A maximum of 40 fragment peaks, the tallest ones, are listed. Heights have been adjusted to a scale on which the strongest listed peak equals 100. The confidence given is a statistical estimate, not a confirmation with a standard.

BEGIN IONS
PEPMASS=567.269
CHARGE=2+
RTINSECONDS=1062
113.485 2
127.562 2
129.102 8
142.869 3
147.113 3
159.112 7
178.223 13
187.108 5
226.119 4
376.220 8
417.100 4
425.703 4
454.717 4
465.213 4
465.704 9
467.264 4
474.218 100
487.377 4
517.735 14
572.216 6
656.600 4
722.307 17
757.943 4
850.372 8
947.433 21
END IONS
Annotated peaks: 147.113 [y1]; 376.220 [y3]; 722.307 [y6]; 850.372 [y7]; 947.433 [y8]; 474.218 [y8++]; 517.735 [y9++]; 187.108 [b2]; 129.102 [y1-H2O]; 465.213 [y8-H2O++]; 465.704 [y8-NH3++]; 159.112 [a2]; 226.119 [int(PQ)]; 572.216 [int(PQC[+57.0215]AD)]
Candidates, best first:
1. VSPQC[+57.0215]ADTQK (confidence 99%)
Share of listed intensity explained: 81%
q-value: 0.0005
Residues the ladder does not order: C5-D7, T8-Q9

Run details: Proteins were proteolysed with trypsin. Measured on Orbitrap Fusion Lumos (HCD).